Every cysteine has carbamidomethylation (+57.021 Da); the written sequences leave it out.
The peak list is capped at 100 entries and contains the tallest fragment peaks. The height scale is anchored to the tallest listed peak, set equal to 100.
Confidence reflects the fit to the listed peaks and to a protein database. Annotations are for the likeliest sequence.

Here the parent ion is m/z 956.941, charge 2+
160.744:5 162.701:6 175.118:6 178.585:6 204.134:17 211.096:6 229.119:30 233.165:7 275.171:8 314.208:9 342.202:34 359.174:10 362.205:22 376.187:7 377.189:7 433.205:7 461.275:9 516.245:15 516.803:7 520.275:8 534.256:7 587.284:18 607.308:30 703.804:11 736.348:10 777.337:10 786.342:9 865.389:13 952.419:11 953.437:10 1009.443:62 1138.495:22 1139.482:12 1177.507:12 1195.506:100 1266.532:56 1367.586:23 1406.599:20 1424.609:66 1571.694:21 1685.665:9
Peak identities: 204.134 = y2 +GK; 275.171 = y3 +A; 362.205 = y4 +S; 520.275 = y6 +SA; 607.308 = y7 +S; 736.348 = y8 +E; 865.389 = y9 +E; 952.419 = y10 +S; 1009.443 = y11 +G; 1138.495 = y12 +E; 1195.506 = y13 +G; 1266.532 = y14 +A; 1367.586 = y15 +T; 1424.609 = y16 +G; 1571.694 = y17 +F; 786.342 = y17++; 229.119 = b2 +ID; 342.202 = b3 +I; 1177.507 = y13-H2O; 1406.599 = y16-H2O; 703.804 = y16-H2O++; 777.337 = y17-H2O++; 314.208 = a3; 376.187 = internal DIF; 433.205 = internal DIFG
Call: IDIFGTAGEGSEESSASAGK
Reliability: 0.99
Modifications: none
Calculated monoisotopic mass: 1911.8698 Da
Explained intensity: 82%
Bond coverage: 16 of 19
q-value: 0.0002
Protein match: CRISPR type III-associated protein domain-containing protein (aq_385, O66706)
Taxon: Aquifex aeolicus

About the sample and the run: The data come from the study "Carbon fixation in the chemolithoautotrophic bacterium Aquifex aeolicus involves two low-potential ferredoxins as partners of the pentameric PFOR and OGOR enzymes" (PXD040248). Sample species: Aquifex aeolicus. Proteolysis was carried out with trypsin. Fragment spectra were generated by HCD and measured on Q Exactive.